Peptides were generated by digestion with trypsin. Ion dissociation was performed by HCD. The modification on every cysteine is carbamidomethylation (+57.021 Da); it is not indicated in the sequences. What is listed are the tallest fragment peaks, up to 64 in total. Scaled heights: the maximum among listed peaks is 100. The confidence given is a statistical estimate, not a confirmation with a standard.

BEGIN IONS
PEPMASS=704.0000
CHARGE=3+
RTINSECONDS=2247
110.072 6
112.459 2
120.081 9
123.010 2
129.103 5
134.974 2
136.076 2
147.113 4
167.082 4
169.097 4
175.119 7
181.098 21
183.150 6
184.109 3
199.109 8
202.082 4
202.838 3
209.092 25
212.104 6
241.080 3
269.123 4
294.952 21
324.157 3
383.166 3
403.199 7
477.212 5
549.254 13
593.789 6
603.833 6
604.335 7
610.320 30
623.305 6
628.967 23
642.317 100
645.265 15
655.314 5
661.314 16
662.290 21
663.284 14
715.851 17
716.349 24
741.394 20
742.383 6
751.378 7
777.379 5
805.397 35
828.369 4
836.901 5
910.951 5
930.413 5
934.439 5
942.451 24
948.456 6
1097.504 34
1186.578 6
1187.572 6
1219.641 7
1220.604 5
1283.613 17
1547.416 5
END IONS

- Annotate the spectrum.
  - y(11)^2, 642.317
- y(7), 805.397
- y(11)-CH4SO^2, 610.320
- b(2)-H2O, 209.092
- y(8), 942.451
- y(12)^2 13C, 716.349
- b(7)-H2O, 662.290
- y(7)-CH4SO, 741.394
- y(12)^2, 715.851
- imm. F, 120.081
- a(2), 199.109
- y(1), 175.119
- y(7)^2, 403.199
- imm. H, 110.072
- y(10)^2, 593.789
- y(10) 13C, 1187.572
- y(10), 1186.578
- internal-PN, 212.104
- y(15)^2, 836.901
- b(5)-H2O, 477.212
- internal-PNG, 269.123
- b(3), 324.157
- internal-PN-CO, 184.109
- internal-PNGN, 383.166

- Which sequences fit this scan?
    EPPNGNAFPPFHPGTM(ox)LDR (high)